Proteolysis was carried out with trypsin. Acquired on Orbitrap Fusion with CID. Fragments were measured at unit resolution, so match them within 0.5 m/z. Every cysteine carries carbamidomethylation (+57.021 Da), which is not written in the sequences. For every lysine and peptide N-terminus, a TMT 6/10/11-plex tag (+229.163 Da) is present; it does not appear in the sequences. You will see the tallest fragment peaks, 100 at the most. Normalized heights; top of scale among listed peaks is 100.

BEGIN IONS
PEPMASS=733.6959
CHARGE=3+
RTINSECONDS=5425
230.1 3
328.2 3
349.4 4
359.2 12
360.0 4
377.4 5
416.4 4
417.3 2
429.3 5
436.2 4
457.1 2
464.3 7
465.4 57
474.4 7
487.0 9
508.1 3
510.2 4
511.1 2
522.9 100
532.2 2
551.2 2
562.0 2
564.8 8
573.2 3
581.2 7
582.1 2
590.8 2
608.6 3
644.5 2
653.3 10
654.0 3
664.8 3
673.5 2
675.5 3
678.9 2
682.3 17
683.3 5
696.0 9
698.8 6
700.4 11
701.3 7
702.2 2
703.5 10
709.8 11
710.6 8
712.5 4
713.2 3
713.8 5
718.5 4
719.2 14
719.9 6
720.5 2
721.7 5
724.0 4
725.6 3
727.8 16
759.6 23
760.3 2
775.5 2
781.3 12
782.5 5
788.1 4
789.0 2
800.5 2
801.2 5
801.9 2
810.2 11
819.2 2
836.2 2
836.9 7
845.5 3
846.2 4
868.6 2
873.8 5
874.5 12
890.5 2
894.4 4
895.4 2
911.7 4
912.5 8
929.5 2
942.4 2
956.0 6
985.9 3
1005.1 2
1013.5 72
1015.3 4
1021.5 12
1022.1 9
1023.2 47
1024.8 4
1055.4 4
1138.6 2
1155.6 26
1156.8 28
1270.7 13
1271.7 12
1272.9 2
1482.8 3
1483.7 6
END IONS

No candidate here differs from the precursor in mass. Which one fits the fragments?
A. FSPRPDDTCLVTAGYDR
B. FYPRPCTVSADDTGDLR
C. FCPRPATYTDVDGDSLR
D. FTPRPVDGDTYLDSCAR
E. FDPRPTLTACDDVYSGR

A
Ion types: b and y; matched: 24 for A, 6 for B, 5 for C, 8 for D and 7 for E.

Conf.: 99%
Fragment matches: b4(2+) 359.2; b1 377.4; b2 464.3; b6(2+) 465.4; y4 510.2; b7(2+) 522.9; y5 581.2; y5+i 582.1; b9(2+) 653.3; y6 682.3; y6+i 683.3; b4-NH3 700.4; b10(2+) 709.8; p-H2O(3+) 727.8; b11(2+) 759.6; y7 781.3; y7+i 782.5; b12(2+) 810.2; b13(2+) 845.5; y15(2+) 868.6; y8 894.4; y8+i 895.4; b6 929.5; y10 1155.6; y11 1270.7; y11+i 1271.7; y13 1482.8